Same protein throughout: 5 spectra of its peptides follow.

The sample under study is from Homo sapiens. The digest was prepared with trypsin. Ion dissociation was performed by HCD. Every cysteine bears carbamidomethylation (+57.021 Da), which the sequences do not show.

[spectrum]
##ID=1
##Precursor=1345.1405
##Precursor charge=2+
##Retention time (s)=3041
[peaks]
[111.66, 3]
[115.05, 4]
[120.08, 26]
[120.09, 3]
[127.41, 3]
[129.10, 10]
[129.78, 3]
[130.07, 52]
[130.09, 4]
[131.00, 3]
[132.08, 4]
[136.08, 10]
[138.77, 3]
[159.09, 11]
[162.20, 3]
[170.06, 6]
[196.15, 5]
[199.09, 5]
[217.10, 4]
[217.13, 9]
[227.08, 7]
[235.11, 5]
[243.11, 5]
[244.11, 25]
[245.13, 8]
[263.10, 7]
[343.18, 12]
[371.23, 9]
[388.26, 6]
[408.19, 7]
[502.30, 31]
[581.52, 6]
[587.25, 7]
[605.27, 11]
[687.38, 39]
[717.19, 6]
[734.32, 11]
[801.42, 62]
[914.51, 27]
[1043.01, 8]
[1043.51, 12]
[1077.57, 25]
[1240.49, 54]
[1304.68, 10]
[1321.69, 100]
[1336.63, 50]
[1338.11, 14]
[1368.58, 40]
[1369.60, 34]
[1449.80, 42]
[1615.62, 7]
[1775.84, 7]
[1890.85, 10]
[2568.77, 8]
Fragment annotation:
120.08  imm. F
129.10  y1-H2O
130.09  y1-NH3
136.08  imm. Y
159.09  imm. W
217.13  int(PF-CO)
235.11  int(FD-CO)
243.11  int(QN)
244.11  b2
245.13  int(PF)
263.10  int(FD)
343.18  b3
371.23  y3-NH3
388.26  y3
408.19  int(PFY)
502.30  y4
605.27  b5
687.38  y6
734.32  b6
801.42  y7
914.51  y8
1043.01  y17²⁺
1043.51  y17²⁺ M+1
1077.57  y9
1240.49  b10
1304.68  y11-NH3
1321.69  y11
1336.63  p-NH3²⁺
1449.80  y12
Peptide call: WGVFDEYNNDKPFYINGQNQIK
Conf.: confident
Other candidates: none in contention

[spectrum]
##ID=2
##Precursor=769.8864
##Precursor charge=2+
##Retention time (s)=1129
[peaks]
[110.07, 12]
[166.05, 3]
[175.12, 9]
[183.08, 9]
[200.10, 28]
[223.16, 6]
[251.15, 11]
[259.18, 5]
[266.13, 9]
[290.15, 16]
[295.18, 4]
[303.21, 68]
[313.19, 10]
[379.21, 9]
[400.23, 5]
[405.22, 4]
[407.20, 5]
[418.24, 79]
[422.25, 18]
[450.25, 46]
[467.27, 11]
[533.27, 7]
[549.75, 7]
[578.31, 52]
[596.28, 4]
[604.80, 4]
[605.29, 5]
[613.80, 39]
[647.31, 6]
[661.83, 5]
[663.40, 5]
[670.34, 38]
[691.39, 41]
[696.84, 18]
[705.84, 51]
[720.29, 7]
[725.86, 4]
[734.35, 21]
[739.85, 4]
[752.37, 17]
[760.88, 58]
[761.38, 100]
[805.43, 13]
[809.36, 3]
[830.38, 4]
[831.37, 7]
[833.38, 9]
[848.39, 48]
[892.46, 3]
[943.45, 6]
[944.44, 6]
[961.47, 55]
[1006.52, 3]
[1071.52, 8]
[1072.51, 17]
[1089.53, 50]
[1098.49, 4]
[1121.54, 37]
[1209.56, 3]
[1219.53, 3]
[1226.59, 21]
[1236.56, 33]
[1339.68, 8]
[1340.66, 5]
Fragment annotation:
110.07  imm. H
183.08  b2-NH3
200.10  b2
223.16  int(LH-CO)
251.15  int(LH)
266.13  int(HQ)
295.18  b3-H2O
303.21  y2
313.19  b3
379.21  int(QLH)
400.23  y3-H2O
418.24  y3
422.25  a4
450.25  b4
533.27  y4
578.31  b5
604.80  y10-H2O²⁺
605.29  y10-NH3²⁺
613.80  y10²⁺
647.31  y5
661.83  y11-NH3²⁺
663.40  a6
670.34  y11²⁺
691.39  b6
696.84  b12²⁺
725.86  y12-NH3²⁺
734.35  y6
760.88  p-H2O²⁺
761.38  p-NH3²⁺
805.43  b7
830.38  y7-H2O
831.37  y7-NH3
848.39  y7
892.46  b8
943.45  y8-H2O
944.44  y8-NH3
961.47  y8
1006.52  b9
1071.52  y9-H2O
1072.51  y9-NH3
1089.53  y9
1121.54  b10
1209.56  y10-NH3
1219.53  b11-NH3
1226.59  y10
1236.56  b11
1339.68  y11
Peptide call: AQLHQINSNDDRK
Conf.: confident
Other candidates: none in contention

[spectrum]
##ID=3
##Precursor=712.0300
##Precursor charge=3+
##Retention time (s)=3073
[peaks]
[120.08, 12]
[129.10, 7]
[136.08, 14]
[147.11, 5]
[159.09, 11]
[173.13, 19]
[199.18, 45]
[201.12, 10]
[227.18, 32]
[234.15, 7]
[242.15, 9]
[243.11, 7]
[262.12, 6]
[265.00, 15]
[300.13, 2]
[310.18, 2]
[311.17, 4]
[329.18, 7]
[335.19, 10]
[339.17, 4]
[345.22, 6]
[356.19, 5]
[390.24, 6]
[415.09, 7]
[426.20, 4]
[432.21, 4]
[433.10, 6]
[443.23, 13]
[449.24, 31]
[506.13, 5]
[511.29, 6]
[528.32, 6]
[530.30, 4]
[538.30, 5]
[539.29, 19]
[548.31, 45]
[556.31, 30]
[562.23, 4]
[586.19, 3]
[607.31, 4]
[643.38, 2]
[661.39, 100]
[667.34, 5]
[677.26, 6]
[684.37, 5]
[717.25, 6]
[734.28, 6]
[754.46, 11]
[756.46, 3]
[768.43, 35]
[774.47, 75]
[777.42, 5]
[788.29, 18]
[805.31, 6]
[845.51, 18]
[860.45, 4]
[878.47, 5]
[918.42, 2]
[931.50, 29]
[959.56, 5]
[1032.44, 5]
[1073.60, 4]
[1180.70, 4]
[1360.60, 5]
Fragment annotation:
120.08  imm. F
129.10  y1-H2O
147.11  y1
159.09  y3-H2O²⁺
173.13  a2
199.18  int(IL-CO)
201.12  b2
227.18  int(IL)
234.15  y2
242.15  int(LQ)
243.11  int(QN)
262.12  int(FN)
300.13  int(NNA)
311.17  b3-H2O
329.18  b3
335.19  y3
356.19  int(LQN)
426.20  b4-NH3
432.21  y4-NH3
443.23  b4
449.24  y4
528.32  a5
530.30  y5-H2O
538.30  b5-H2O
539.29  b5-NH3
548.31  y5
556.31  b5
643.38  y6-H2O
661.39  y6
667.34  b6-NH3
684.37  b6
756.46  y7-H2O
774.47  y7
845.51  y8
959.56  y9
1073.60  y10
Peptide call: SLQNIQDDFNNAILVNTSK
Conf.: confident
Other candidates: none in contention

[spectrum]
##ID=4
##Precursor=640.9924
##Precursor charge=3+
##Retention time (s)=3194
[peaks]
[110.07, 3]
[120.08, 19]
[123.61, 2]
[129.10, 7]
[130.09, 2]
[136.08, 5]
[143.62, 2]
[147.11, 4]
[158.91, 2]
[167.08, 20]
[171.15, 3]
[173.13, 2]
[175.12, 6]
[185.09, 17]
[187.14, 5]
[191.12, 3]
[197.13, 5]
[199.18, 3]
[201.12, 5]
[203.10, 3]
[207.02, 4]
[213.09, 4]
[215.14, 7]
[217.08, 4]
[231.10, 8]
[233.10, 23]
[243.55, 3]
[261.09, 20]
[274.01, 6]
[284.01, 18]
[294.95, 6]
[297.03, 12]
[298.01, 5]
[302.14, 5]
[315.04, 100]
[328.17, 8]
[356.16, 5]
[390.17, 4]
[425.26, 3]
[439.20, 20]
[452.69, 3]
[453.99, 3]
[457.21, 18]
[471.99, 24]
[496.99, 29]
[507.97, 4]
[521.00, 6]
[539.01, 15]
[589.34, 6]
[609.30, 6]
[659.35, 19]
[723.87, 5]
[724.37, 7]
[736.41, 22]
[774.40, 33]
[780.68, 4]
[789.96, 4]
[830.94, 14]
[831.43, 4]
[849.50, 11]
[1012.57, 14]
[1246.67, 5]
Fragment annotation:
120.08  imm. F
136.08  imm. Y
175.12  y1
233.10  a2
261.09  b2
302.14  int(TEA)
356.16  b3-H2O
457.21  b4-H2O
589.34  y5
659.35  y11²⁺
723.87  y12²⁺
724.37  y12²⁺ M+1
736.41  y6
774.40  y13²⁺
830.94  y14²⁺
849.50  y7
1012.57  y8
1246.67  y10
Peptide call: EMITEASFYLFNATKR
Conf.: confident
Other candidates: none in contention

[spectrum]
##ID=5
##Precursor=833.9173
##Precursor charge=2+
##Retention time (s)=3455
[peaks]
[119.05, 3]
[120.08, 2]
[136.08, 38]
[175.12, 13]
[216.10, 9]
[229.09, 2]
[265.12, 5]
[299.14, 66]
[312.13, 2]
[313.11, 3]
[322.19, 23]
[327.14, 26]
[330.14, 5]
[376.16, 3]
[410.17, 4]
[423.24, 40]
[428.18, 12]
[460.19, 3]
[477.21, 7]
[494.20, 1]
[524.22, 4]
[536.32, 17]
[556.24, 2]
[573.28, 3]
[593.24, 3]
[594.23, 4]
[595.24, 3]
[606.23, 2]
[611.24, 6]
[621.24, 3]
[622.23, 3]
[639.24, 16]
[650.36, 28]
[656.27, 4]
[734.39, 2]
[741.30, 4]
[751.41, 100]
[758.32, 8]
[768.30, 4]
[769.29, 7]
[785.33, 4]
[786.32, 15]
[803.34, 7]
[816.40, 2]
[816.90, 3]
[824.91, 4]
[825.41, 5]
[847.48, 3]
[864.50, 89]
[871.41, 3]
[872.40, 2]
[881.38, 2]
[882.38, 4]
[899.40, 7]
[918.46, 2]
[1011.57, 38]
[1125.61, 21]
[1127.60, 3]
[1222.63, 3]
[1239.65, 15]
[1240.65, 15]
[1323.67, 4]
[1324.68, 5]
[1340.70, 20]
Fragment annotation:
120.08  imm. F
136.08  imm. Y
175.12  y1
216.10  int(TN)
229.09  int(NN)
265.12  int(YT)
299.14  a2
312.13  int(TNN-H2O)
322.19  y2
327.14  b2
330.14  int(TNN)
376.16  int(NNF)
410.17  b3-H2O
423.24  y3
428.18  b3
477.21  int(TNNF)
524.22  b4-H2O
536.32  y4
639.24  b5-NH3
650.36  y5
656.27  b5
734.39  y6-NH3
751.41  y6
785.33  b6-H2O
786.32  b6-NH3
803.34  b6
824.91  p-H2O²⁺
825.41  p-NH3²⁺
847.48  y7-NH3
864.50  y7
899.40  b7-NH3
1011.57  y8
1125.61  y9
1222.63  y10-NH3
1239.65  y10
1240.65  y10 M+1
1323.67  y11-NH3
1324.68  y11-NH3 M+1
1340.70  y11
Peptide call: YYTNNFITNLTFR
Conf.: confident
Other candidates: none in contention

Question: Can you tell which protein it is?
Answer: Calcium-activated chloride channel regulator 2 (CLCA2, Q9UQC9).

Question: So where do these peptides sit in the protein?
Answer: EMITEASFYLFNATKR (63-78), WGVFDEYNNDKPFYINGQNQIK (171-192), AQLHQINSNDDRK (362-374), YYTNNFITNLTFR (548-560), SLQNIQDDFNNAILVNTSK (807-825).

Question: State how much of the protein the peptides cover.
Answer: Coverage = 83/943 residues = 9%.